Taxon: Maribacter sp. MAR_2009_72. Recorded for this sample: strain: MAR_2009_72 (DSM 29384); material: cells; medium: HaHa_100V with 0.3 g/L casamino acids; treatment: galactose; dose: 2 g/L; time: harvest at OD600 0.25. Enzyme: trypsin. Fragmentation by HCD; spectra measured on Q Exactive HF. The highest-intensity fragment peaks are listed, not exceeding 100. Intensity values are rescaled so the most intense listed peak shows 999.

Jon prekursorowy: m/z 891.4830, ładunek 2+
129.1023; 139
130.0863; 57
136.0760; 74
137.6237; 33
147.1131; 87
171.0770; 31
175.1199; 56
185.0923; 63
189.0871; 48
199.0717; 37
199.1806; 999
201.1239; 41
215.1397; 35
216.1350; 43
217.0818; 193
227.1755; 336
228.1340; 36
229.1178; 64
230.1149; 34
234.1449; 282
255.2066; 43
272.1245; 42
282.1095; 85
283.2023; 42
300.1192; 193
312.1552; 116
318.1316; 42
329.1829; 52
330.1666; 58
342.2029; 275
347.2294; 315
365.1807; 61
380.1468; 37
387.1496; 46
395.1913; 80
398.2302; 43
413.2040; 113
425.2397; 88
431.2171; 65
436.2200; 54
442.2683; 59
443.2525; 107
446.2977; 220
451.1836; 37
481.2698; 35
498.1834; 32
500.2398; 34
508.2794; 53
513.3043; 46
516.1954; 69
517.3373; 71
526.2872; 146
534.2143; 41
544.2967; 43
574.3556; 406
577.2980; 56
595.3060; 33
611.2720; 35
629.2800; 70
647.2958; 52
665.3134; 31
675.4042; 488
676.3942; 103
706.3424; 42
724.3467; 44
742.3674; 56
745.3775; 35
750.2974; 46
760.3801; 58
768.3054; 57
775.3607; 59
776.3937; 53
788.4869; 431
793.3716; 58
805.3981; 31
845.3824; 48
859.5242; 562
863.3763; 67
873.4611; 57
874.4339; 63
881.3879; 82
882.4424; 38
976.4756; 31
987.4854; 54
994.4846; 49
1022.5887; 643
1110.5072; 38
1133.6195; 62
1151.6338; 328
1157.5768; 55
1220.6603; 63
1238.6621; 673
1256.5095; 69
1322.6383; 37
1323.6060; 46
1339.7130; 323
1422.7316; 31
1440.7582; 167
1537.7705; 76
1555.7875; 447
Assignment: LIDTTSEYALTGAVLSK
ID confidence: very strong, 99%
Alternative assignments: none close
Error: +3.1 ppm; Intensity explained: 77%; Neutral mass: 1780.951 Da; Residues whose order the peaks leave open: none
Interpreted peaks: y1-H2O 129.1023, y1-NH3 130.0863, immonium Y 136.0760, y1 147.1131, internal-TS-H2O 171.0770, internal-TS 189.0871, internal-DT-H2O 199.0717, a2 199.1806, internal-LS 201.1239, internal-LT 215.1397, y2-H2O 216.1350, internal-DT 217.0818, b2 227.1755, internal-GAV 228.1340, internal-ID 229.1178, internal-TGA 230.1149, y2 234.1449, internal-DTT-H2O 300.1192, internal-IDT-H2O 312.1552, internal-DTT 318.1316, internal-TGAV 329.1829, internal-IDT 330.1666, b3 342.2029, y3 347.2294, internal-SEY 380.1468, b4-H2O 425.2397, internal-IDTT 431.2171, b4 443.2525, y4 446.2977, internal-SEYA 451.1836, y5 517.3373, b5-H2O 526.2872, b5 544.2967, y6 574.3556, y7 675.4042, b7-H2O 742.3674, b7 760.3801, y8 788.4869, y9 859.5242, y10 1022.5887, y11-H2O 1133.6195, y11 1151.6338, y12-H2O 1220.6603, y12 1238.6621, y13 1339.7130, y14 1440.7582, y15-H2O 1537.7705, y15 1555.7875